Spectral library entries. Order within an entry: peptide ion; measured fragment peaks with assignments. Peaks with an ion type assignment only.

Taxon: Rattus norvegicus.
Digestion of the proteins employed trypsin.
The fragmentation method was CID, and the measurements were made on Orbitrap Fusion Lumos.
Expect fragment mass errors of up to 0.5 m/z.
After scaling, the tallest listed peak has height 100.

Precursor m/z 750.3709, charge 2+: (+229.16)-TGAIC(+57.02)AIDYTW
306.1	30	y2
469.1	8	y3
566.2	9	y4-H2O
572.3	16	b4
584.2	40	y4
697.2	12	y5
714.3	12	b5-H2O
732.4	73	b5
741.4	100	parent-H2O(2+)
916.5	64	b7
928.5	11	y7
1031.6	27	b8
1194.6	78	b9
1295.7	22	b10
Est. probability: 99%

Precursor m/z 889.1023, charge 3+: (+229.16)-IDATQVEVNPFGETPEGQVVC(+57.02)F
308.1	5	y2-H2O
326.1	25	y2
425.2	6	y3
429.3	5	b6(2+)
493.9	13	b7(2+)
543.5	20	b8(2+)
709.3	6	y6
722.6	9	b11(2+)
742.0	10	b12-H2O(2+)
751.1	6	b12(2+)
758.5	12	b5
815.7	13	b13(2+)
857.5	28	b6
858.5	7	b6 isotope
865.9	25	b14(2+)
935.5	34	y8
936.4	14	y8 isotope
986.5	12	b7
987.5	5	b7 isotope
1036.5	19	y9
1037.5	7	y9 isotope
1062.8	5	b18-H2O(2+)
1071.8	6	b18(2+)
1085.7	39	b8
1086.7	15	b8 isotope
1112.4	12	b19-H2O(2+)
1121.1	35	b19(2+)
1161.9	31	b20-H2O(2+)
1171.0	100	b20(2+)
1199.7	34	b9
1200.6	14	b9 isotope
1222.5	5	y11
1466.7	8	y13
1467.7	4	y13 isotope
1483.8	5	b12-NH3
1629.9	8	b13
1631.0	6	b13 isotope
1730.9	7	b14
1731.9	5	b14 isotope
Est. probability: 99%